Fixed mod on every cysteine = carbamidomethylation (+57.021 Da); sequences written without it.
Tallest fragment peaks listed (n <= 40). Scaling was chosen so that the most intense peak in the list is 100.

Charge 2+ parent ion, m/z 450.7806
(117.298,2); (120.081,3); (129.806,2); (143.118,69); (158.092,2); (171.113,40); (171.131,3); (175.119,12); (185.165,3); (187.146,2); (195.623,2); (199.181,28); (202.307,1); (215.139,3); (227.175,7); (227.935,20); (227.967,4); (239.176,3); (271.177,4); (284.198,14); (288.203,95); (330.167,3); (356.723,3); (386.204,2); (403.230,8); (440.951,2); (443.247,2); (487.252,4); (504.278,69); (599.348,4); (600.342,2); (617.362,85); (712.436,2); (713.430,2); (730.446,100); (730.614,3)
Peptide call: AVIITDLR (secure)
PTMs: none
Molecular formula: C40H73N11O12
Monoisotopic mass: 899.5440 Da
Precursor error: +2.9 ppm
Protein match: STAM-binding protein (STAMBP, A0A0P6K7S6)
Taxon: Heterocephalus glaber
Order not shown by the fragments: A1-V2
Matched peaks:
| m/z | ion |
|---|---|
| 730.45 | y6 |
| 288.20 | y2 |
| 617.36 | y5 |
| 504.28 | y4 |
| 143.12 | a2 |
| 171.11 | b2 |
| 199.18 | internal II-CO |
| 284.20 | b3 |
| 175.12 | y1 |
| 403.23 | y3 |
| 227.18 | internal II |
| 599.35 | y5-H2O |
| 271.18 | y2-NH3 |
| 487.25 | y4-NH3 |
| 356.72 | y6-H2O(2+) |
| 215.14 | internal IT |
| 330.17 | internal ITD |
| 158.09 | y1-NH3 |
| 600.34 | y5-NH3 |
| 386.20 | y3-NH3 |
| 187.15 | internal IT-CO |
| 712.44 | y6-H2O |
| 443.25 | internal IITD |

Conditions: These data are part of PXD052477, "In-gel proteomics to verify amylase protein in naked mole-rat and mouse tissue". The study's record names Mus musculus and Heterocephalus glaber. Enzyme used for proteolysis: trypsin. Acquisition: HCD on Orbitrap Exploris 480.